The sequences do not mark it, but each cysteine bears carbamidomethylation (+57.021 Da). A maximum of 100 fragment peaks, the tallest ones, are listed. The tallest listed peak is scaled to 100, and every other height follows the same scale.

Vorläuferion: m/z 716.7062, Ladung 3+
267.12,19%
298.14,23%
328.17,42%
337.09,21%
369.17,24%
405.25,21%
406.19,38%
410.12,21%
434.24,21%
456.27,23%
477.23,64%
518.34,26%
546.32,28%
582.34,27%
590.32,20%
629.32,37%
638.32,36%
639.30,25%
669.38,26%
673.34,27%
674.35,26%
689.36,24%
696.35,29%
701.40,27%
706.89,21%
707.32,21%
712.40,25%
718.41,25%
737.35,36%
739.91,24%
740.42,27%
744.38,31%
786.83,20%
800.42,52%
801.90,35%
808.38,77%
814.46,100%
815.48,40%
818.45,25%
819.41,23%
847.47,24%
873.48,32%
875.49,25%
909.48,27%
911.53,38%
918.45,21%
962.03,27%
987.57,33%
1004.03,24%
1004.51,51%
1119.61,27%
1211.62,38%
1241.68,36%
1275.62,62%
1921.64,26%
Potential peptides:
* VGIYLPMVPEAAVAM(+15.99)LACAR [high, 90%]
PTMs: oxidation on M15
Theoretical neutral mass: 2147.0941 Da
Precursor mass error: +1.2 ppm
Intensity explained: 39%
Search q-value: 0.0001
Order not shown by the fragments: V1-L5, P6-V8, P9-A12, C18-R20
Fragment annotation:
298.14,internal-PEA
328.17,internal-PMV
369.17,y6++
406.19,y3
477.23,y4
518.34,a5
546.32,b5
590.32,y5
629.32,y12-H2O++
638.32,y12++
737.35,y6
744.38,y7-CH4SO
801.90,y15++
808.38,y7
873.48,b8
1211.62,y12-CH4SO
1241.68,b12
1275.62,y12

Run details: Sample species: Myxococcus xanthus. Recorded for this sample: material: cells; treatment: biotin 100 µM and cephalexin 35 µg/ml; time: 4 h; medium: 1% CTT liquid medium; extract: streptavidin enrichment of biotinylated proteins, on-bead tryptic digest. The proteins had been digested by trypsin. These are HCD spectra acquired on Orbitrap Exploris 480.